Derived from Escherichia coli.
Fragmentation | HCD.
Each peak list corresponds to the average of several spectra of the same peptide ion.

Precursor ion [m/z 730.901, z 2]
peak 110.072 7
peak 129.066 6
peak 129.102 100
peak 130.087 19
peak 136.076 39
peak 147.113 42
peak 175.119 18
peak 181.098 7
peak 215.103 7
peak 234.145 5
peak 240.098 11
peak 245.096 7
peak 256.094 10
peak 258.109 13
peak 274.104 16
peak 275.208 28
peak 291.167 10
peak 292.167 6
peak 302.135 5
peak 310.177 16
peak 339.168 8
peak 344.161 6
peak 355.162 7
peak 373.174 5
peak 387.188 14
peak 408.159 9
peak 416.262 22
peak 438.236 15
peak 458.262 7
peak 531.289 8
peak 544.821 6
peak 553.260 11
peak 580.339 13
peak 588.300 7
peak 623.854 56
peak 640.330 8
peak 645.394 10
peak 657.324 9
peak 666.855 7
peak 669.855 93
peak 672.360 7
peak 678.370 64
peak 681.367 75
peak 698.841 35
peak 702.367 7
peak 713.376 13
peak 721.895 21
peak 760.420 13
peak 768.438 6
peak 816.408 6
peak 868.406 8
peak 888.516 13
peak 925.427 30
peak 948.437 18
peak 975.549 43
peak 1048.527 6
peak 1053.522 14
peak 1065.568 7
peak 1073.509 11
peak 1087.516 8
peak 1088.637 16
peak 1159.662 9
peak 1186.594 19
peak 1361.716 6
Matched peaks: y1-18 at 129.102 | y1-17 at 130.087 | y1 at 147.113 | b2 at 215.103 | internal N[+0.9840]SA-18 at 256.094 | internal N[+0.9840]SA at 274.104 | y2 at 275.208 | b3 at 302.135 | b4-18 at 355.162 | b4 at 373.174 | internal N[+0.9840]SAL at 387.188 | y9^2 at 544.821 | y10^2 at 580.339 | y11^2 at 623.854 | y5 at 645.394 | y12-18^2 at 672.360 | y12^2 at 681.367 | precursor-18^2 at 721.895 | y6 at 760.420 | b8 at 816.408 | y7 at 888.516 | y8 at 975.549 | b10 at 1073.509 | y9 at 1088.637 | y10 at 1159.662 | b11 at 1186.594 | y12 at 1361.716
Candidates, best first:
- VN[+0.9840]SALSKDEQIKK 99%
Formula: C62H109N17O23
Bonds covered: 11 of 12
Source protein: Outer membrane lipoprotein DolP (dolP, P64596)